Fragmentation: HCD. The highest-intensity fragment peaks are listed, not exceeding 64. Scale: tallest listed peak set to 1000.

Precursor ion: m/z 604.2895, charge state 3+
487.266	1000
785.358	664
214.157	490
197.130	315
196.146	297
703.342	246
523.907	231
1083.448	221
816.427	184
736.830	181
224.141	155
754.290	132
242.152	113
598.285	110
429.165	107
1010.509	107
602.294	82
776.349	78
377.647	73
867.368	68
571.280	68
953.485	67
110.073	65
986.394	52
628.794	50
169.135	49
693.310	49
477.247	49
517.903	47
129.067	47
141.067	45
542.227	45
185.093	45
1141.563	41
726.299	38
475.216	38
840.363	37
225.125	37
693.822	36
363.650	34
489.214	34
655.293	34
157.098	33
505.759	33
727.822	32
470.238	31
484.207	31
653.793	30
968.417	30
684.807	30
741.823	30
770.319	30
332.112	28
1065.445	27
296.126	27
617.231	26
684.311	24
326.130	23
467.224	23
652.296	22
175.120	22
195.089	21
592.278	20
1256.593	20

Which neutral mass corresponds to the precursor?
1809.847 Da. Working: subtract the proton mass 1.00728 from the m/z, then multiply by 3.

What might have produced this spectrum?
QLPSEDMGHLTDPQSR
Probability correct: 0.99
Alternative assignments: -

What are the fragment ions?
{"487.266": "y4", "785.358": "y14^2", "214.157": "a2", "703.342": "y6", "523.907": "y14^3", "816.427": "y7", "736.830": "y13^2", "224.141": "b2-H2O", "242.152": "b2", "598.285": "precursor-H2O^3", "429.165": "PSED internal", "1010.509": "y9", "602.294": "y5", "776.349": "y14-H2O^2", "571.280": "y10^2", "953.485": "y8", "110.073": "imm H", "628.794": "y11^2", "693.310": "y12^2", "477.247": "y8^2", "185.093": "PS internal", "840.363": "b8-H2O", "225.125": "b2-NH3", "489.214": "b9-H2O^2", "157.098": "PS-CO internal", "505.759": "y9^2", "727.822": "y13-H2O^2", "470.238": "y4-NH3", "653.793": "b12-H2O^2", "684.807": "y12-NH3^2", "332.112": "SED internal", "617.231": "PSEDMG internal", "684.311": "y12-H2O^2", "326.130": "MGH internal", "652.296": "b6-H2O", "175.120": "y1", "195.089": "GH internal"}